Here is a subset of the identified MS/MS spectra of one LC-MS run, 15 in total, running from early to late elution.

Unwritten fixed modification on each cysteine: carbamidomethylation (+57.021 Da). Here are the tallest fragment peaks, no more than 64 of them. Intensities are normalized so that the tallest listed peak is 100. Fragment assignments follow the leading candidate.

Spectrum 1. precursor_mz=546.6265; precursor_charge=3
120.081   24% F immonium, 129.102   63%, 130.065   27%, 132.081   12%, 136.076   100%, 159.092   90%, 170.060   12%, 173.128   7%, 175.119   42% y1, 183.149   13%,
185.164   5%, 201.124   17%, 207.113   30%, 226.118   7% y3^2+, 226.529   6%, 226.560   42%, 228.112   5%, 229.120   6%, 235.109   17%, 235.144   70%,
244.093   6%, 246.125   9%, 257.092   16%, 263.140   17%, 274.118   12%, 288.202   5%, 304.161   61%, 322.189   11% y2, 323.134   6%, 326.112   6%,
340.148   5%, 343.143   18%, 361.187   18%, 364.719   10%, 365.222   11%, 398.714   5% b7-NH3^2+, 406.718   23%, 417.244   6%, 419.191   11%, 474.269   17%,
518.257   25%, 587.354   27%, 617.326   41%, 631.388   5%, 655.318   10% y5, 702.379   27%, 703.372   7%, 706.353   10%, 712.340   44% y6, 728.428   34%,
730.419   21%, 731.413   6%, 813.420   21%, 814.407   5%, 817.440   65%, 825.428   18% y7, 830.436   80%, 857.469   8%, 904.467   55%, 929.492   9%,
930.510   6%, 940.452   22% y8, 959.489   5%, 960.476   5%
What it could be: {"KVLDNKDIGGFEFR": "90%"}
Matched intensity: 13%
Observed mass: 1636.858 Da
Probable second peptide in the scan: WSSIVVDER (2+, m/z 545.78): b2 274.12, y2 304.16, y3 419.19, y4 518.26, y5 617.33, y7 817.44, y8 904.47

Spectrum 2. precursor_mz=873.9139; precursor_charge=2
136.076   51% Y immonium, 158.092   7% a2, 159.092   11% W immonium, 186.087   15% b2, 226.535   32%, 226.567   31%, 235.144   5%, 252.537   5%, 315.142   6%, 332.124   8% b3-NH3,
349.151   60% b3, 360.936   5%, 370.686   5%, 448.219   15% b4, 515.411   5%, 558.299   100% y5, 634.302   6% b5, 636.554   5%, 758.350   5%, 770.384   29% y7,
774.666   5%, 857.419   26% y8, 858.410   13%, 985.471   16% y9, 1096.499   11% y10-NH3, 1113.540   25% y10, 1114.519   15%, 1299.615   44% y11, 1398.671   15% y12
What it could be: {"NAYVWQQSPDPQTGR": "99%"}
Matched intensity: 76%
Observed mass: 1745.813 Da

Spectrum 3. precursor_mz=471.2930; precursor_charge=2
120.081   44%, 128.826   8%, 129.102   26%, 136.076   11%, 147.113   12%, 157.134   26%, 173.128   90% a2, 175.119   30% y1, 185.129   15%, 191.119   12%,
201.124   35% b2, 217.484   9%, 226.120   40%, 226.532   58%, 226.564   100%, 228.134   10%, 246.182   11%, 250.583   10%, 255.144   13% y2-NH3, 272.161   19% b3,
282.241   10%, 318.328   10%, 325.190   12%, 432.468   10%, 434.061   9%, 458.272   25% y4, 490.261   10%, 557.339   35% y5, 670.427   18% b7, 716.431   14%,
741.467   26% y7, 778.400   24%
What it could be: {"SLALVVSPR": "99%"}
Matched intensity: 37%
Observed mass: 940.571 Da

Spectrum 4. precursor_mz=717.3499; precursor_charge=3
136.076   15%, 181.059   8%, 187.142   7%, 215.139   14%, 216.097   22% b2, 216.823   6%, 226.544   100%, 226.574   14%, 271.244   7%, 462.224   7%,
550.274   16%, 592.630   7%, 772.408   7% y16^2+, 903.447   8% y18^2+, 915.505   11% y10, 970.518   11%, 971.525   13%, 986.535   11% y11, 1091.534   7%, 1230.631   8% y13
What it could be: {"SQEFDVTLEDAGASATGRAPK": "90%"}
Matched intensity: 23%
Observed mass: 2149.028 Da

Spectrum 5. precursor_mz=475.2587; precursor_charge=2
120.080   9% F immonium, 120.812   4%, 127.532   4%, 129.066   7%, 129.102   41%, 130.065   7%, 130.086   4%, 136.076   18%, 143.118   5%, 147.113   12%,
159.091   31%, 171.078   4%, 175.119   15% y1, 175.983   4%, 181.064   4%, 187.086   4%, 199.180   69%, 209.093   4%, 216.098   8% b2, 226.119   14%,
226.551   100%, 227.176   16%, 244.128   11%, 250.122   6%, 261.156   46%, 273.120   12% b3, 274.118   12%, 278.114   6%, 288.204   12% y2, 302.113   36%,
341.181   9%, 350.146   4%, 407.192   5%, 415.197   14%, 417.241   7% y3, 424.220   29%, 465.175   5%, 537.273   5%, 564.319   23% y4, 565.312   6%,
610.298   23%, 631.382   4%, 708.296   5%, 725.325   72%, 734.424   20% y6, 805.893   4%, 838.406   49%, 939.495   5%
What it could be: {"TNGIFELR": "90%"}
Matched intensity: 13%
Observed mass: 948.503 Da
Probable second peptide in the scan: ILDWYNK (2+, m/z 476.25): y1 147.11, b2 227.18, y2 261.16, y3 424.22, y4 610.30, y5 725.33, y6 838.41

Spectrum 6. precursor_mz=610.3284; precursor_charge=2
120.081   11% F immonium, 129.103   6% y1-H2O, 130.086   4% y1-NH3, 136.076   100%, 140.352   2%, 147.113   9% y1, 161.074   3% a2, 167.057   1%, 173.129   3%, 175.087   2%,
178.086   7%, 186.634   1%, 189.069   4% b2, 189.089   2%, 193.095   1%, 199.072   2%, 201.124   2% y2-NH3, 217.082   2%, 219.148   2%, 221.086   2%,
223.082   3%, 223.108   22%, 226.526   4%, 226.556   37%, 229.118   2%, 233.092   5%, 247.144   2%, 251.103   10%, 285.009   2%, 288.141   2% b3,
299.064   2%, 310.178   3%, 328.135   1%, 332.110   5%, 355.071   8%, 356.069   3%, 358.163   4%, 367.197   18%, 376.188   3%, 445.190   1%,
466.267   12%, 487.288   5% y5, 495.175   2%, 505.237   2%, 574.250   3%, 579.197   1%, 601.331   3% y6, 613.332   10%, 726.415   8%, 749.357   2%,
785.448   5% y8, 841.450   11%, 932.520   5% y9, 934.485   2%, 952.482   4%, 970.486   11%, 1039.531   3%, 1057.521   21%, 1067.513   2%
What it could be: {"GMVFAINPTAAK": "90%"}
Matched intensity: 14%
Observed mass: 1218.642 Da
Probable second peptide in the scan: YSEDLFVGYK (2+, m/z 610.80): b2 251.10, y2 310.18, y3 367.20, y4 466.27, b4 495.18, y5 613.33, y6 726.42, y7 841.45, y8 970.49, y9 1057.52

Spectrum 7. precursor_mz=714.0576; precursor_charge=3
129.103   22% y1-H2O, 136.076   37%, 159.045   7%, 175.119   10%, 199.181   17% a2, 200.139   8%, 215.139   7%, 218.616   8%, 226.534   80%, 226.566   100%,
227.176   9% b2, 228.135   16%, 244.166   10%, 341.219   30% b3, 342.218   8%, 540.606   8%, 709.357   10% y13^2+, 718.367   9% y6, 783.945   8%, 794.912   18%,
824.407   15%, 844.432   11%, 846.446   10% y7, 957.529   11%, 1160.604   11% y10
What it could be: {"LINLVGLAGETNVQGEEQKK": "90%"}
Matched intensity: 25%
Observed mass: 2139.151 Da

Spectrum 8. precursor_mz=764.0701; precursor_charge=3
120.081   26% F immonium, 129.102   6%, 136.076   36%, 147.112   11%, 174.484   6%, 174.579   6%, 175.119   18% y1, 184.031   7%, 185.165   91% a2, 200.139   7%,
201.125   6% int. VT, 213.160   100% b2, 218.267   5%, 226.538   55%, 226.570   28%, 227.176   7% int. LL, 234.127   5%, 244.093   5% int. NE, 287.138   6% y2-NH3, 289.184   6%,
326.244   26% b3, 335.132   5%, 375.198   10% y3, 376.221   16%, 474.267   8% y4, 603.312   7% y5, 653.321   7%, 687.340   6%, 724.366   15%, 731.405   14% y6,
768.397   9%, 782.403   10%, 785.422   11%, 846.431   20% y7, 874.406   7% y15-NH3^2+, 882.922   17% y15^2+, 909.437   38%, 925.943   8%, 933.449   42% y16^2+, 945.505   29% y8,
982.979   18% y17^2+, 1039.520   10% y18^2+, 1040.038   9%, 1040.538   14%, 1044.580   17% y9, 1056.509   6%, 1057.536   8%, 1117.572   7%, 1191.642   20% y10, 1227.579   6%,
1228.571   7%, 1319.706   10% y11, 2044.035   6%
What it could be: {"VLLVTSDNEQFVVDKEVAER": "99%"}
Matched intensity: 58%
Observed mass: 2289.188 Da
Probable second peptide in the scan: IVNTASAAGIYGNFGQANYSAAK (3+, m/z 763.38): y1 147.11, y4 376.22, y7 724.37, y9 909.44, y10 1056.51, y12 1227.58

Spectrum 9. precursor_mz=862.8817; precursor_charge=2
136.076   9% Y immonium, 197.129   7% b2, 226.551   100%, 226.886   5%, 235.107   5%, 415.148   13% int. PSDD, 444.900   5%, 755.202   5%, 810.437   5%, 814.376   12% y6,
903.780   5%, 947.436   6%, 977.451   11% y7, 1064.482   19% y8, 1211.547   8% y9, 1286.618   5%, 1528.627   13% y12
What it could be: {"VPSDDFSYSFNYQR": "90%"}
Matched intensity: 40%
Observed mass: 1723.749 Da

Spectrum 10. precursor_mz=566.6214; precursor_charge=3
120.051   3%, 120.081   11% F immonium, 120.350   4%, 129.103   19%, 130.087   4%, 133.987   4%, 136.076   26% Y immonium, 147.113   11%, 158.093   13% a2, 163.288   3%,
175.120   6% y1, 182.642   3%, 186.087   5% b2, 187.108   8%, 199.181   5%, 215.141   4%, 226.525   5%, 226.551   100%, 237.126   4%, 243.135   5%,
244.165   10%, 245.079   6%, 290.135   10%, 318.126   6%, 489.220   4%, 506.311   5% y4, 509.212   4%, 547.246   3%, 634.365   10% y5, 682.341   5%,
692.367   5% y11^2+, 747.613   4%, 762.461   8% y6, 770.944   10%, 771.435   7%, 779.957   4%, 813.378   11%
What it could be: {"NAETYDELKQALFR": "90%"}
Matched intensity: 25%
Observed mass: 1696.842 Da

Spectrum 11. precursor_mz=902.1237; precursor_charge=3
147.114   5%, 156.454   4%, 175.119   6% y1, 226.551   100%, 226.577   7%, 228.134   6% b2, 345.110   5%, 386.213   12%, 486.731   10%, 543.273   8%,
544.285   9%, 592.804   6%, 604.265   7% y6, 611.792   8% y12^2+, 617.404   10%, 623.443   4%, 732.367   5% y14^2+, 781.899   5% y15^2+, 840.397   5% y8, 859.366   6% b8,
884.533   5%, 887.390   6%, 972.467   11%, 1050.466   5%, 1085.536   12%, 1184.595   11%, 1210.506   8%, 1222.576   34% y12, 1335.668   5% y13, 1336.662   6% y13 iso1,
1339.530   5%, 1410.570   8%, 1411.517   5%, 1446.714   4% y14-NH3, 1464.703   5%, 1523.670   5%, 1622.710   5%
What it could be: {"LNDDQSVSGILVQLPLGDHVGADGER": "90%"}
Matched intensity: 26%
Observed mass: 2703.349 Da
Probable second peptide in the scan: DPFRGGDNILVLAECYNNDGTPNR (3+, m/z 903.09): y3 386.21, y5 544.29, y8 887.39, b10 1085.54, y11 1339.53, y12 1410.57, y14 1622.71

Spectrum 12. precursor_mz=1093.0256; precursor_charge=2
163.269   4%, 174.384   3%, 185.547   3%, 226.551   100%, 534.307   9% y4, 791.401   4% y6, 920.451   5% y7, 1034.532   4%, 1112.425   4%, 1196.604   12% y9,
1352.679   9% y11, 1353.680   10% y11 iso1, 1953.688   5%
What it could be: {"ILDDDNFGVYIEQEPYVR": "90%"}
Matched intensity: 28%
Observed mass: 2184.037 Da

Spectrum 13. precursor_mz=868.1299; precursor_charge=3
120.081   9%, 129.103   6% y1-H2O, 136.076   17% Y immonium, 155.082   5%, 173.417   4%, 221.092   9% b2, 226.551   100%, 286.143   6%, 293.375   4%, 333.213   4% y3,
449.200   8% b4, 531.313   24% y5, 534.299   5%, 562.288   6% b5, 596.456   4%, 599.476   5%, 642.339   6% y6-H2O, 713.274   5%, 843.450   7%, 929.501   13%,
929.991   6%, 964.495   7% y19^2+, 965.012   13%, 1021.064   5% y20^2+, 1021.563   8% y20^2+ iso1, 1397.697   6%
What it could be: {"YGLDLLAGDVRDNVTAGVLEPTVSK": "90%"}
Matched intensity: 35%
Observed mass: 2601.368 Da

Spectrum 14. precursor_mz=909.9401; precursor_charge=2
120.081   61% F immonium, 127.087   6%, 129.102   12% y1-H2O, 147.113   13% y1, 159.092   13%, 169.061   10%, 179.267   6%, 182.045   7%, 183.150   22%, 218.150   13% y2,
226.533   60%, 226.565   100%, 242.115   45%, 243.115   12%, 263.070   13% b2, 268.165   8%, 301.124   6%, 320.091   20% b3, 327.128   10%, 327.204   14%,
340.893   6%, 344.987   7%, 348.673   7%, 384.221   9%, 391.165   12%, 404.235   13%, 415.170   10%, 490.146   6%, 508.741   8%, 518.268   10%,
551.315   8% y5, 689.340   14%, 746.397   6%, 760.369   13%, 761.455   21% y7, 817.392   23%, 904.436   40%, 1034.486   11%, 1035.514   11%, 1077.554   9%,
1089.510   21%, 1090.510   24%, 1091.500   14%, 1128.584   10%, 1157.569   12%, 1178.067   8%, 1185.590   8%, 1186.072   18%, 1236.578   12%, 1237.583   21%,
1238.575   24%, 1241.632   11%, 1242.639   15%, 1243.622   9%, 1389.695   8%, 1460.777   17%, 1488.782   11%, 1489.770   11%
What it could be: {"DM[Oxidation]GVQNSYFPIFVSAK": "90%"}
Matched intensity: 17%
Observed mass: 1817.866 Da
Probable second peptide in the scan: SGPLGSLFRPDNFVFGQSGAGNNWAK (3+, m/z 908.45): b3 242.12, y4 518.27, y6 689.34, y7 760.37, y8 817.39, y11 1089.51, y12 1236.58, b12 1241.63

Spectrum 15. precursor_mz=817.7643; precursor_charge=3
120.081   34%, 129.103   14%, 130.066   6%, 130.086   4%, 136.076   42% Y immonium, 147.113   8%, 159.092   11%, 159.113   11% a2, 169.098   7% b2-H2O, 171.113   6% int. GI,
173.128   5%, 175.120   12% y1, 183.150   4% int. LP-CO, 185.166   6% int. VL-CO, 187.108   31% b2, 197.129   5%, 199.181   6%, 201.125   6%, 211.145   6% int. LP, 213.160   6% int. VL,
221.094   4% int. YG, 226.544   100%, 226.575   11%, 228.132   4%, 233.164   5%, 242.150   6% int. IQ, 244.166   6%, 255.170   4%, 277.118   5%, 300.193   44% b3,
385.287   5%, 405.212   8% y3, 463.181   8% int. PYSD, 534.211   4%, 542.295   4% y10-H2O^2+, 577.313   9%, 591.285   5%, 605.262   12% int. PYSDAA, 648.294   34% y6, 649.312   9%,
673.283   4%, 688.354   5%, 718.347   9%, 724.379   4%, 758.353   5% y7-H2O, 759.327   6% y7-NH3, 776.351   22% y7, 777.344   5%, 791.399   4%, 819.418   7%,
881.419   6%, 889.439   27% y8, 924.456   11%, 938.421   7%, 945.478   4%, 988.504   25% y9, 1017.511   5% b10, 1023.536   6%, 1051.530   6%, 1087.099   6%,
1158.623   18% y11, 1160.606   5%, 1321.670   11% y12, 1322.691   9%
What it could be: {"SVLLPYSDAALYGIVIQGADTER": "99%"}
Matched intensity: 51%
Observed mass: 2450.271 Da

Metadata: Biological source: Fomitopsis pinicola. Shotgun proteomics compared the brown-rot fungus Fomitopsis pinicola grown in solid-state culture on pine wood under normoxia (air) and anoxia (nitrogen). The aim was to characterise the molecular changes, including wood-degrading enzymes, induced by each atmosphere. For digestion, trypsin was used. Spectra were acquired on Orbitrap Exploris 480.